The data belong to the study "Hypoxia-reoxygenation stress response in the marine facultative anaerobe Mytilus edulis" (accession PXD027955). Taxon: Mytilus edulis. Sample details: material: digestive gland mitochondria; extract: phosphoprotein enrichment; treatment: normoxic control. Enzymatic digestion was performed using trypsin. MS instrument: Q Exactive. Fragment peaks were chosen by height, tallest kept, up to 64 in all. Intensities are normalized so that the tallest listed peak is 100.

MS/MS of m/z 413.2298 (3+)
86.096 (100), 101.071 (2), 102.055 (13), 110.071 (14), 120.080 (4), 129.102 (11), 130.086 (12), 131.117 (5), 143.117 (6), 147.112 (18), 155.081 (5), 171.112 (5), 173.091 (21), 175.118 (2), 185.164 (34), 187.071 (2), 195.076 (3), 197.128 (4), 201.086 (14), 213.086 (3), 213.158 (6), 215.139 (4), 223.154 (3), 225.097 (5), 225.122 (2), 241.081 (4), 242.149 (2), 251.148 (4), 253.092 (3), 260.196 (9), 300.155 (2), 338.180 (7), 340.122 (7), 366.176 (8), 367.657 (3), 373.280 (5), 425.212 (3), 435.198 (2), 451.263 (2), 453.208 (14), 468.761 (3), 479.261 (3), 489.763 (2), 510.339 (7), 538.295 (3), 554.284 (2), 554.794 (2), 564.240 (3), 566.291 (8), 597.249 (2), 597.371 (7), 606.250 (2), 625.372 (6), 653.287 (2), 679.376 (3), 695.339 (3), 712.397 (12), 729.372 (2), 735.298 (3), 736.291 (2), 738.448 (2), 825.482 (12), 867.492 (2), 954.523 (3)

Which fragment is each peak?
| m/z | ion |
|---|---|
| 147.112 | y(1) |
| 260.196 | y(2) |
| 373.280 | y(3) |
| 510.339 | y(4) |
| 738.448 | y(6) |
| 867.492 | y(7) |
| 242.149 | b(2) |
| 129.102 | y(1)-H2O |
| 130.086 | y(1)-NH3 |
| 489.763 | y(8)-H2O 2+ |
| 554.284 | y(9)-NH3 2+ |
| 225.122 | b(2)-NH3 |
| 366.176 | internal-IDH |
| 479.261 | internal-IDHL |
| 86.096 | imm. L/I |
| 101.071 | imm. Q |
| 102.055 | imm. E |
| 110.071 | imm. H |

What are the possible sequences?
IQEEIDHLLK
Estimated confidence: 0.99

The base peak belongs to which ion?
m/z 86.096 represents imm. L/I, namely the immonium ion of leucine or isoleucine.

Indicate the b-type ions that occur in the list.
b2.

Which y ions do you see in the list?
y1, y2, y3, y4, y6 and y7.

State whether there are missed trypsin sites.
Missed cleavages: none.